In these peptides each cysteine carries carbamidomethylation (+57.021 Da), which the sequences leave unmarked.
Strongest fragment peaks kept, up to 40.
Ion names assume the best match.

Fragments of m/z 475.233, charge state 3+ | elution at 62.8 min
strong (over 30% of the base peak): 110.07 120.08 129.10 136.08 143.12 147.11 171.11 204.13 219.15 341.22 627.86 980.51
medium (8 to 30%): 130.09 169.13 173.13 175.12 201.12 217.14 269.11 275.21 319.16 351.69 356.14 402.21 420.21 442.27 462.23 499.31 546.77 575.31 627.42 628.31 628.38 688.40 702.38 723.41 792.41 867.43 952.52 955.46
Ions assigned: imm H (110.07); y1-H2O (129.10); y1-NH3 (130.09); imm Y (136.08); y1 (147.11); a2 (173.13); b2 (201.12); y2 (204.13); y3 (319.16); int. SMH (356.14); y4 (420.21); y10^2 (546.77); y8 (792.41)
Best candidate: LSMHYTGTLTN(deam)GK
Confidence: 99%
Modifications: deamidation on N11; Elemental formula: C61H98N16O21S; Calculated mass: 1422.6813 Da; Bond coverage: 7 of 12; Order taken from the database: L1-S2, H4-Y5, T6-L9

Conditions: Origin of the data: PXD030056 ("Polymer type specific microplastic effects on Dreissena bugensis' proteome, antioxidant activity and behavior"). Species: Dreissena rostriformis bugensis. Experimental condition: material: digestive gland. Protein cleavage by trypsin. The peptides were measured on Q Exactive HF-X.